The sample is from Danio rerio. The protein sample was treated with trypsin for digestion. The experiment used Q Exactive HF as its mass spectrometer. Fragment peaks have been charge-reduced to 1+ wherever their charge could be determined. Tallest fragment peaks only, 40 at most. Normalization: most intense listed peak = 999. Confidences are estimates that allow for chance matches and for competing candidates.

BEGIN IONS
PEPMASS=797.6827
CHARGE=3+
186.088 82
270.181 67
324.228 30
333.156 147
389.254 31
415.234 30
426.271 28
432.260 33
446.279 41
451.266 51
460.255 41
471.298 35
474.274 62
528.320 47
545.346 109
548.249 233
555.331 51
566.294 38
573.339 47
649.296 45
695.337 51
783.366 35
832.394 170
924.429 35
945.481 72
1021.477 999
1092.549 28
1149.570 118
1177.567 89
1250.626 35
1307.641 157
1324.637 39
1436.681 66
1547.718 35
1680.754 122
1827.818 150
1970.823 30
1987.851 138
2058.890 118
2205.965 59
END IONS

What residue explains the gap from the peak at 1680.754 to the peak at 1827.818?
The spacing of 147.064 matches phenylalanine (F), whose residue mass is 147.068.

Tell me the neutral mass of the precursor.
From (m/z − 1.00728) × 3 we get 2390.026 Da.

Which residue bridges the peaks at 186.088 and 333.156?
The two peaks differ by 147.068; this matches phenylalanine (F), residue mass 147.068.

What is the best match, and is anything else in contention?
NAFAC(cam)FDEEGTGFIHEDYLR [0.99]

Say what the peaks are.
  451.266 y3
  566.294 y4
  695.337 y5
  832.394 y6
  945.481 y7
  1092.549 y8
  1149.570 y9
  1250.626 y10
  1307.641 y11
  1436.681 y12
  783.366 y13 2+
  1680.754 y14
  1827.818 y15
  1987.851 y16
  2058.890 y17
  2205.965 y18
  186.088 b2
  333.156 b3
  1547.718 y13-H2O
  1970.823 y16-NH3

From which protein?
Myosin, light chain 12, genome duplicate 1 (myl12.1, Q6PHJ8), residues 105 to 124.

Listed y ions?
y3, y4, y5, y6, y7, y8, y9, y10, y11, y12, y13, y14, y15, y16, y17 and y18.

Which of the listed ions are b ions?
b2 and b3.